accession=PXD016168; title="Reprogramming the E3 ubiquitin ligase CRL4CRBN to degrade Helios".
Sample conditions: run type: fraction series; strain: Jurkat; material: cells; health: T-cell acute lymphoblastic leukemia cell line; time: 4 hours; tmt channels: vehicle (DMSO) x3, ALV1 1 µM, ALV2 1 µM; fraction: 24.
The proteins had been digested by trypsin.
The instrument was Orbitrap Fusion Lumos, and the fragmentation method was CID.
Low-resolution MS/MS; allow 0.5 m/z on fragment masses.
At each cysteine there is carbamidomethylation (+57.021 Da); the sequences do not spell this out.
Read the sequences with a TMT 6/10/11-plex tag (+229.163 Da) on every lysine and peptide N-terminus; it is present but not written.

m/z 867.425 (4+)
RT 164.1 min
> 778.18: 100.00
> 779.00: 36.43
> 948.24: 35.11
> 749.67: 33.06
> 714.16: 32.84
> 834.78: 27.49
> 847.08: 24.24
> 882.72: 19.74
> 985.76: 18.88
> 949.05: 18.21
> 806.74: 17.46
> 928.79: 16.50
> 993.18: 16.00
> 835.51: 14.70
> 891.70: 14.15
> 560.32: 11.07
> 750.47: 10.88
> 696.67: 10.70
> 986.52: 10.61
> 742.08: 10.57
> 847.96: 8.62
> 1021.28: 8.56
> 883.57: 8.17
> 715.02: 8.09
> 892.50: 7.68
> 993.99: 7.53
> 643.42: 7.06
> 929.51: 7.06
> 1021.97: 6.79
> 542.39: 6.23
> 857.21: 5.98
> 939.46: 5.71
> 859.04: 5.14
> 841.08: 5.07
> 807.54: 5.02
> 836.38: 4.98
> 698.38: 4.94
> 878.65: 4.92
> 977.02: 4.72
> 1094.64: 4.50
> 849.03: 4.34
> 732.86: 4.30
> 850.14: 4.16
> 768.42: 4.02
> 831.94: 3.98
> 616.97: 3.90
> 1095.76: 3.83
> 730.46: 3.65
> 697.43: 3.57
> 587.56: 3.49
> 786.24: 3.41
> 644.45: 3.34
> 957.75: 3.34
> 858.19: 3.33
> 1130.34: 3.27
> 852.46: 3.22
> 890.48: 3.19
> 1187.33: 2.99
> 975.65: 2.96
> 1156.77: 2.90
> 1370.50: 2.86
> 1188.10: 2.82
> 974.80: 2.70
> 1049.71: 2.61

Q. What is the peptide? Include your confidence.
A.
* QALTSCGFDCLETSIGAPGVSIHSATSLDSR	confident, 99%

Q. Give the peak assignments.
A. 714.16 = y14^2, 749.67 = y15^2 +A, 778.18 = y16^2 +G, 834.78 = y17^2 +I, 928.79 = y19^2 +TS, 993.18 = y20^2 +E, 1049.71 = y21^2 +L, 1187.33 = y23^2 +DC, 542.39 = b3 +QAL, 643.42 = b4 +T, 730.46 = b5 +S, 890.48 = b6 +C, 1094.64 = b8 +GF, 742.08 = b11^2 +DCL, 985.76 = b16^2, 1021.28 = b17^2 +A, 560.32 = y5-17, 929.51 = b7-18, 948.24 = b15-18^2, 644.45 = b4 M+1, 1095.76 = b8 M+1

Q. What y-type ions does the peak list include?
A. y14, y15, y16, y17, y19, y20, y21 and y23.

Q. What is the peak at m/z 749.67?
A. m/z 749.67: y15^2, the last 15 residues (APGVSIHSATSLDSR), charge 2+.

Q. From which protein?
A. Mevalonate kinase (MVK, Q03426), residues 358 to 388.

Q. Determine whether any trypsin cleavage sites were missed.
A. None.